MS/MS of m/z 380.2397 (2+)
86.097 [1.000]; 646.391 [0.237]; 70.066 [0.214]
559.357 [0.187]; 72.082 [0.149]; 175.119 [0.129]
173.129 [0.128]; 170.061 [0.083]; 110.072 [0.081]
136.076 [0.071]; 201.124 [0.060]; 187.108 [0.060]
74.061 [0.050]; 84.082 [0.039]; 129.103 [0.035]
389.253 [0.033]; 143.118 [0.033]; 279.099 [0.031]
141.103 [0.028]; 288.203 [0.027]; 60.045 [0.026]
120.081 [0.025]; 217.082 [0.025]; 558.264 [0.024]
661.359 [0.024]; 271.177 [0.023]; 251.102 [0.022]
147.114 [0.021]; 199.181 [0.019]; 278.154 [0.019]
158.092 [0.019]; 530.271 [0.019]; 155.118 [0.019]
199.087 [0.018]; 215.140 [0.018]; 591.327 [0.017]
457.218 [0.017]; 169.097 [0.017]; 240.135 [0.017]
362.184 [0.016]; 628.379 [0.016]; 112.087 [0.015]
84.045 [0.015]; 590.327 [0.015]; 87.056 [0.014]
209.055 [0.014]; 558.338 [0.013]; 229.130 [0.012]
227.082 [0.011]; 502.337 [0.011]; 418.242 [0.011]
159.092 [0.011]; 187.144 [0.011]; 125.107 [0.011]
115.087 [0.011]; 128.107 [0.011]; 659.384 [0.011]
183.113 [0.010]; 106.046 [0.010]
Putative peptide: LSGLTLR (near certain, 99%)
Modifications: none | Elemental formula: C33H62N10O10 | Monoisotopic mass: 758.4650 Da | Precursor error: -0.3 ppm | Intensity explained: 61% | Observed mass: 758.465 Da | Residues whose order the peaks leave open: none
Assignments:
60.05  immonium S
74.06  immonium T
86.10  immonium L/I
112.09  immonium R-NH3
158.09  y1-NH3
173.13  a2
175.12  y1
183.11  b2-H2O
187.14  internal-LT-CO
201.12  b2
215.14  internal-LT
240.14  b3-H2O
271.18  y2-NH3
288.20  y2
389.25  y3
502.34  y4
559.36  y5
628.38  y6-H2O
646.39  y6

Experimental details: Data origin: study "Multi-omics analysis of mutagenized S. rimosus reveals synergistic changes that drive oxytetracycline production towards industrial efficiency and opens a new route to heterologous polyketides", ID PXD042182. The origin of the sample is Streptomyces rimosus subsp. rimosus. Experimental condition: material: cells. Protease: trypsin. Instrument of acquisition: Q Exactive HF. Fragment peaks have been charge-reduced to 1+ wherever their charge could be determined.